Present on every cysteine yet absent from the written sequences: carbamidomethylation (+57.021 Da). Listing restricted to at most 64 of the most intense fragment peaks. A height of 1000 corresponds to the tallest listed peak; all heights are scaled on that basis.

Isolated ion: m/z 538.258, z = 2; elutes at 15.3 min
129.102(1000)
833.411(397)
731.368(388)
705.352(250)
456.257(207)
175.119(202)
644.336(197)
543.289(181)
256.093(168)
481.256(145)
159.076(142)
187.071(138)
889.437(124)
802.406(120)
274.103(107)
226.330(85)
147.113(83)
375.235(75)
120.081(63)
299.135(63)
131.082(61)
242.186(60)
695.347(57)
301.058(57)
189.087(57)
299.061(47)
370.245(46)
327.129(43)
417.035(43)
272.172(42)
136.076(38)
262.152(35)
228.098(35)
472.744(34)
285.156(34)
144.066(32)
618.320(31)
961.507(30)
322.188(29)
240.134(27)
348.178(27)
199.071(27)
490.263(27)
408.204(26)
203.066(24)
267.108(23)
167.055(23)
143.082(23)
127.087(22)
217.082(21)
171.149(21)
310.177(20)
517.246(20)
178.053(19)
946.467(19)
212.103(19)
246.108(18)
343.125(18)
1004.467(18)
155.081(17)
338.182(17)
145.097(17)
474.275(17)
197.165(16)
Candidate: ADSASTSPSPR
Confidence: 90%
Elemental formula: C42H70N14O19 | Theoretical neutral mass: 1074.4942 Da | Source protein: G protein-regulated inducer of neurite outgrowth 1 (Gprin1, A0A8I6AJM0) | Position in protein: 598-608 | Measured neutral mass: 1074.501 Da | Stretches of unproven order: P8-S9
Fragment annotation: a2 = 159.076, y1 = 175.119, b2 = 187.071, a3 = 246.108, b3-H2O = 256.093, y2 = 272.172, b3 = 274.103, b4-H2O = 327.129, y4 = 456.257, y5 = 543.289, y6 = 644.336, y7 = 731.368, y8 = 802.406, y9 = 889.437, y10 = 1004.467
Looks chimeric with: IKQSQDLSR (2+, m/z 537.80): b2 = 242.186, y2 = 262.152, b3 = 370.245, y3 = 375.235, y4 = 490.263, y5 = 618.320, y6 = 705.352, y7 = 833.411, y8 = 961.507

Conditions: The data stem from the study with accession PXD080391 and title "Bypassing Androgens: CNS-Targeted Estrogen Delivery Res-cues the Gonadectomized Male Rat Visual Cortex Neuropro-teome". The sample was taken from Rattus norvegicus. Visual cortex homogenized in 8 M urea, reduced, alkylated, trypsin digested, C18 cleanup; nanoLC on PepMap Neo C18 with Orbitrap Exploris 480, positive mode, DDA (90 min gradient) and DIA (60 min, variable 8 m/z windows). Sample conditions: strain: Brown Norway; material: visual cortex; treatment: orchiectomy. The proteins were cleaved with trypsin. Instrument of acquisition: Orbitrap Exploris 480.